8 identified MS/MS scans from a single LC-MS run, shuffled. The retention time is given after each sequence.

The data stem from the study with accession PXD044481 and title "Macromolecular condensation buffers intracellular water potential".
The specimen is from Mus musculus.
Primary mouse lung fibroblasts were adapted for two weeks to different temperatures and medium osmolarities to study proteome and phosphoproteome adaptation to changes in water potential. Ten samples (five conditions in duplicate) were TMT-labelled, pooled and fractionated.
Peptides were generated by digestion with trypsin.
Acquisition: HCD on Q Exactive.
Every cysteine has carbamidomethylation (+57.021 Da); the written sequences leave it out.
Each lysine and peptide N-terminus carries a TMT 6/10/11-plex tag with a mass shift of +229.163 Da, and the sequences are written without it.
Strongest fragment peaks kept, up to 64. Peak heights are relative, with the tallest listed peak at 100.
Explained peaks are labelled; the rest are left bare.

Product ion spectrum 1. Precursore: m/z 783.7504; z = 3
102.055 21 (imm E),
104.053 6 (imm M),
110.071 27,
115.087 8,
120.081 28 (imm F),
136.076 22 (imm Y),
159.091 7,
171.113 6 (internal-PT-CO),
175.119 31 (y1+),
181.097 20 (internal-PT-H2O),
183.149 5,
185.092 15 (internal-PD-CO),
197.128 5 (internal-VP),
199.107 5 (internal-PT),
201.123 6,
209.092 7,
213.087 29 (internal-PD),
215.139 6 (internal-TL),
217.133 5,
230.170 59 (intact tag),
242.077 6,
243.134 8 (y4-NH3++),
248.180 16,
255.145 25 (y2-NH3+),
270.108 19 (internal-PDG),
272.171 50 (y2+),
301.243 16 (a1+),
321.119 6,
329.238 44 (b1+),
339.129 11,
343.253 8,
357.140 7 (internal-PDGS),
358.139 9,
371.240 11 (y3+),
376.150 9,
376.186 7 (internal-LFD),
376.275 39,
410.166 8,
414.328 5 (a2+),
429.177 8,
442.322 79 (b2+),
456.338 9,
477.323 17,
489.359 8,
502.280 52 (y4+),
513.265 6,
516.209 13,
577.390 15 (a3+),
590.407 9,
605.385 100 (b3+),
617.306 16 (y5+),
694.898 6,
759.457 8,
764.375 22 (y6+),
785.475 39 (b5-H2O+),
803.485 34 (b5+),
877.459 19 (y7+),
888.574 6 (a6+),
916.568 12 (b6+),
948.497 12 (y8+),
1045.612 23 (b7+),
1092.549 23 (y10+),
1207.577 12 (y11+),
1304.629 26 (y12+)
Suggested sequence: VLYPTLEPDGSALFDMVPR (very high, 99%)
Eluted at 146.1 min

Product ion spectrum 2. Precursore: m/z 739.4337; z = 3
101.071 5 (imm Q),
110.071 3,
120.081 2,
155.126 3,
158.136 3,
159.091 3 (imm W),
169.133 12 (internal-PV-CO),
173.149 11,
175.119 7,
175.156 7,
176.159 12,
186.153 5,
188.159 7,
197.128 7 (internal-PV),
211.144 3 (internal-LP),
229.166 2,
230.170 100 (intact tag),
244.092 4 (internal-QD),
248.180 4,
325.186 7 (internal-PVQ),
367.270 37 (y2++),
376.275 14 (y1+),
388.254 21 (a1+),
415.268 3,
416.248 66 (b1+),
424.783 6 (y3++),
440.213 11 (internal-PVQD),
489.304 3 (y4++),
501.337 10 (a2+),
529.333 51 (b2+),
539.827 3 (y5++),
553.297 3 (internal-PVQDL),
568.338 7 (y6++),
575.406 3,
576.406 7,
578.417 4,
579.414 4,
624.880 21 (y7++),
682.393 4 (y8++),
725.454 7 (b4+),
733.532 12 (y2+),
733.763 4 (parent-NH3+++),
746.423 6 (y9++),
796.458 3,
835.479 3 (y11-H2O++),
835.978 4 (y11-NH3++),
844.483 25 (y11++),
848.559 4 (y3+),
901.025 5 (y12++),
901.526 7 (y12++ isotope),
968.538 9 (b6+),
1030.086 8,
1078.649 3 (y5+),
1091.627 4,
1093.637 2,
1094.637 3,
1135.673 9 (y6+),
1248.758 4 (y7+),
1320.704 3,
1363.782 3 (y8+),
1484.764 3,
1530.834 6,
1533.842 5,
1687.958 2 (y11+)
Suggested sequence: WLPVQDLGTEDKK (very high, 99%)
Eluted at 131.4 min

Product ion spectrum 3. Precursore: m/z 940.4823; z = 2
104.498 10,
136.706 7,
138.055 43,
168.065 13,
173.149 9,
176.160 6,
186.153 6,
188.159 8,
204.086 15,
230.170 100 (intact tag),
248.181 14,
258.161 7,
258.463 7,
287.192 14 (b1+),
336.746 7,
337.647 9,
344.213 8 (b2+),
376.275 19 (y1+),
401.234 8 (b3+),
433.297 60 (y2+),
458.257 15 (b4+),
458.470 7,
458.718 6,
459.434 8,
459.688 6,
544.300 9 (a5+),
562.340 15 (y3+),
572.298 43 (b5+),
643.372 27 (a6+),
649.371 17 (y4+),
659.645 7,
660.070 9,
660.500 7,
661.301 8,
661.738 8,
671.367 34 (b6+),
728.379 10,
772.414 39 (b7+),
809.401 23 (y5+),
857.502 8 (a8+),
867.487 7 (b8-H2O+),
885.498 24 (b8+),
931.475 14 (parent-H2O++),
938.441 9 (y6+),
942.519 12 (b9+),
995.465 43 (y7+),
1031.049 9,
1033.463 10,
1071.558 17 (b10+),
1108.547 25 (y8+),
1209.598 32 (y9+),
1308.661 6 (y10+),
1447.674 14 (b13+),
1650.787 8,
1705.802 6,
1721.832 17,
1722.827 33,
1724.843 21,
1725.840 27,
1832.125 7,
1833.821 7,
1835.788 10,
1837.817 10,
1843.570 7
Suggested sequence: GGGGNVTLGECSEGK (very high, 99%)
Eluted at 65.7 min

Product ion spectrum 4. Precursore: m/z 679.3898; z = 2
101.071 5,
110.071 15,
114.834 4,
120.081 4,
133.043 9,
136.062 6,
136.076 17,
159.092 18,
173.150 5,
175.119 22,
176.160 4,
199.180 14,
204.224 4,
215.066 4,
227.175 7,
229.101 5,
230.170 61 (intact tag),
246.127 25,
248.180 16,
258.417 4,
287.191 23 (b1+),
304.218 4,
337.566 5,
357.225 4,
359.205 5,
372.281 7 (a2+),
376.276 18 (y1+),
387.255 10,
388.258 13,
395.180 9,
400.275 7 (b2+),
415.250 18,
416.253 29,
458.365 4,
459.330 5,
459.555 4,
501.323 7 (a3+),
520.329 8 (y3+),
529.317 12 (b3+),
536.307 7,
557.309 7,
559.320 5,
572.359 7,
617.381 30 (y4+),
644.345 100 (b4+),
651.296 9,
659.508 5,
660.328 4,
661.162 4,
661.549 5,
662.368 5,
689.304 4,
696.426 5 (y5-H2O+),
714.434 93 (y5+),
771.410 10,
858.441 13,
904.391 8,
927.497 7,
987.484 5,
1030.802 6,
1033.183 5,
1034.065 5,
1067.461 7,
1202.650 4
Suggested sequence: GLEDPPGSK (very high, 99%)
Eluted at 64.5 min

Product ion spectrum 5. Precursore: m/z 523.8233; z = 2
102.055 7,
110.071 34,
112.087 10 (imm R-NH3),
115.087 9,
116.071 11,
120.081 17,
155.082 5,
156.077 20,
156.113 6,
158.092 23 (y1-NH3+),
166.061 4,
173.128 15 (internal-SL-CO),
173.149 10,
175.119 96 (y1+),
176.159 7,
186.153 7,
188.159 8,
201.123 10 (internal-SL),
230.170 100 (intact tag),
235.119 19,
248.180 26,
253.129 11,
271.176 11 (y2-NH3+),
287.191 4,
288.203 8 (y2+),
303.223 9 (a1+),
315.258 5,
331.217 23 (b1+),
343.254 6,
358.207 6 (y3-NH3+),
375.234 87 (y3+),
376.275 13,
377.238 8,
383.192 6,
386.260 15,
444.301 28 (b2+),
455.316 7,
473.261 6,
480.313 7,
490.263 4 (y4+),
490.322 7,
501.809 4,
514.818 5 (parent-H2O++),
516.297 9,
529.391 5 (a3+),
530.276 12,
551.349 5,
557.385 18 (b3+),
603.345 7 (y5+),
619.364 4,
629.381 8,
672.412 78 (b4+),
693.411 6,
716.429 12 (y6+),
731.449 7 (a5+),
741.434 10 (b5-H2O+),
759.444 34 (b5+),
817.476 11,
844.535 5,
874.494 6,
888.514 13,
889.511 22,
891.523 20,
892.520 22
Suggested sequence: TLLDSLR (very high, 99%)
Eluted at 99.9 min

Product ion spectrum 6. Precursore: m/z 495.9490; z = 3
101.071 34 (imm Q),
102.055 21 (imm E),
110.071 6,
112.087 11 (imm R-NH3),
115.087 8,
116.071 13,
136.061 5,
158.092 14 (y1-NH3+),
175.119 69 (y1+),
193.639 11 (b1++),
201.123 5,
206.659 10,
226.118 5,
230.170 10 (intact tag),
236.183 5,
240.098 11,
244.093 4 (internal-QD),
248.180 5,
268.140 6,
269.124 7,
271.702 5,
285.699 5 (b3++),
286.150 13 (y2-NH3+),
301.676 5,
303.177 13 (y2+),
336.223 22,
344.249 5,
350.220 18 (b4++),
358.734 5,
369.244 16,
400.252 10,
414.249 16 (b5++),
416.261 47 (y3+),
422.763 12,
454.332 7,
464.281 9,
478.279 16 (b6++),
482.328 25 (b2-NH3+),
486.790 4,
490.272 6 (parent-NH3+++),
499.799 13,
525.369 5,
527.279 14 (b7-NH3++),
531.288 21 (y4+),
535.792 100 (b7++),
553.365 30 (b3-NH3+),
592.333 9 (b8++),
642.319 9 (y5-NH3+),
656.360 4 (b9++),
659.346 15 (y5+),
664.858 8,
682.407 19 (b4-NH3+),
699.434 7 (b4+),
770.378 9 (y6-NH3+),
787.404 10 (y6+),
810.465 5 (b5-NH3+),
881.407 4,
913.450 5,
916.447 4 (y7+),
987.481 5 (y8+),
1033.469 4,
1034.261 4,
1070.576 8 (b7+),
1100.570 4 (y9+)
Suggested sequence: RLAEQQDLQR (very high, 99%)
Eluted at 48.6 min

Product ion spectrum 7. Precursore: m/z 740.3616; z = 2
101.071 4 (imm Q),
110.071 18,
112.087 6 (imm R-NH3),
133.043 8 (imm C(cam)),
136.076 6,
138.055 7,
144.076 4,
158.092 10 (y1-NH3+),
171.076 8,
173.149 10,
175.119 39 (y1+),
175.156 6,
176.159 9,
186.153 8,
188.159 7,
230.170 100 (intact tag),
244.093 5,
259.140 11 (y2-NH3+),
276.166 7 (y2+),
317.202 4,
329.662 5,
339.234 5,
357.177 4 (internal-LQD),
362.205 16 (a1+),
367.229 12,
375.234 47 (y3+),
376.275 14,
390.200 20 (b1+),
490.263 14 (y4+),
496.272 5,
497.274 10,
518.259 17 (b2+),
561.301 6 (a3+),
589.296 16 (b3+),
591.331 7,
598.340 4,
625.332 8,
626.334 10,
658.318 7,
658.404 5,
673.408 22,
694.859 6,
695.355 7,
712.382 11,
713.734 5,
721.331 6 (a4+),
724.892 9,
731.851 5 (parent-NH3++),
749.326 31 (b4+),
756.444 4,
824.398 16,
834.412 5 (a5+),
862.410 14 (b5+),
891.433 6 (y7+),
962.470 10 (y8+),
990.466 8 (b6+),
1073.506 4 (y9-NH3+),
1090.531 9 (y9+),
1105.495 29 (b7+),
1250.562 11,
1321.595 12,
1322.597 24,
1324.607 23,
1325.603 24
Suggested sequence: CQACLQDVTR (very high, 99%)
Eluted at 61.5 min

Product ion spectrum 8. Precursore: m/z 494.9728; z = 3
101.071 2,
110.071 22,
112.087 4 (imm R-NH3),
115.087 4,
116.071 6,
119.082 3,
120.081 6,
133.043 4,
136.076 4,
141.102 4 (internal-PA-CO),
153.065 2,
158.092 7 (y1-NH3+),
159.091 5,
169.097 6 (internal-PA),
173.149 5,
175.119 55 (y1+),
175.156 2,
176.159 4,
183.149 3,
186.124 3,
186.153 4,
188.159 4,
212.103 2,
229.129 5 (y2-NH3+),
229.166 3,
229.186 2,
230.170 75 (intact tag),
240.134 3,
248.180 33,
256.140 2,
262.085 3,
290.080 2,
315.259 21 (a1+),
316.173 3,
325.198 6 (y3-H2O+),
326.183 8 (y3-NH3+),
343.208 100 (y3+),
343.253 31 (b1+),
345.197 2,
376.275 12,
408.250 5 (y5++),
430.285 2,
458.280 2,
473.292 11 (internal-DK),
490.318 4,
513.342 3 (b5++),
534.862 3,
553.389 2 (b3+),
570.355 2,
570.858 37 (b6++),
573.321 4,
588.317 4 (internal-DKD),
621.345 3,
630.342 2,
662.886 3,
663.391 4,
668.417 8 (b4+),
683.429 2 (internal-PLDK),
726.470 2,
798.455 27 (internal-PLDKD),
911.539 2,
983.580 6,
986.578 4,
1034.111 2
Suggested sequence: LPLDKDPAR (very high, 99%)
Eluted at 83.2 min